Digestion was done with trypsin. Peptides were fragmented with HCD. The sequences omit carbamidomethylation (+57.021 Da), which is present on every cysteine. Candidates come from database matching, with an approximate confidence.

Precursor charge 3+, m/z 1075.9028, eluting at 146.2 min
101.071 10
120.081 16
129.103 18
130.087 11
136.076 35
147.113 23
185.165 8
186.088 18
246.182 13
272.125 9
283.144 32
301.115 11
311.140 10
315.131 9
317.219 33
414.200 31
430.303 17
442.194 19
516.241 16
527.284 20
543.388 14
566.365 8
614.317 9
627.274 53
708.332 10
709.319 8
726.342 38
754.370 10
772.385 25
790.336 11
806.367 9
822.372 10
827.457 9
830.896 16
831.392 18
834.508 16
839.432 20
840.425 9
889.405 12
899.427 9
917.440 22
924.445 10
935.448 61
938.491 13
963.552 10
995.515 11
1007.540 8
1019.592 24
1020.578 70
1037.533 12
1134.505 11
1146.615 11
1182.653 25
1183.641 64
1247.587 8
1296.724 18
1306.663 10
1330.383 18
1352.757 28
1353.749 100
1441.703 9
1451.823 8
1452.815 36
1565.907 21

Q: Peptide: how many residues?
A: Residues: 30.

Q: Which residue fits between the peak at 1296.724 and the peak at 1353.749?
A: The separation is 57.025, consistent with glycine (G) at residue mass 57.021.

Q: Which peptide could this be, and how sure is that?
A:
1. LDGQISSAYPSQEGQVLVGIYGQ[Deamidated]YQLLGIK, 0.98

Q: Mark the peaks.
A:
- Q immonium, 101.07
- y1-H2O+, 129.10
- y1-NH3+, 130.09
- Y immonium, 136.08
- y1+, 147.11
- GQ internal, 186.09
- DGQ internal, 301.12
- QEG internal, 315.13
- y3+, 317.22
- b4+, 414.20
- y4+, 430.30
- PSQE internal, 442.19
- b5+, 527.28
- y5+, 543.39
- b6+, 614.32
- PSQEGQ internal, 627.27
- b8-H2O+, 754.37
- b8+, 772.39
- y7+, 834.51
- b9-H2O+, 917.44
- b9+, 935.45
- y8+, 963.55
- y9+, 1020.58
- y10+, 1183.64
- b12+, 1247.59
- y11+, 1296.72
- y12+, 1353.75
- y13+, 1452.82
- y14+, 1565.91

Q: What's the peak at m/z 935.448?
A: The ion observed at m/z 935.448 is b9+. It represents the first 9 residues (LDGQISSAY), charge 1+.

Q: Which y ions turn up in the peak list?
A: y1, y3, y4, y5, y7, y8, y9, y10, y11, y12, y13 and y14.

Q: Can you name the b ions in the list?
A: b4, b5, b6, b8, b9 and b12.

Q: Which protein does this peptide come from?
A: Pancreatic adenocarcinoma up-regulated factor (ZG16B, Q96DA0), residues 112 to 141.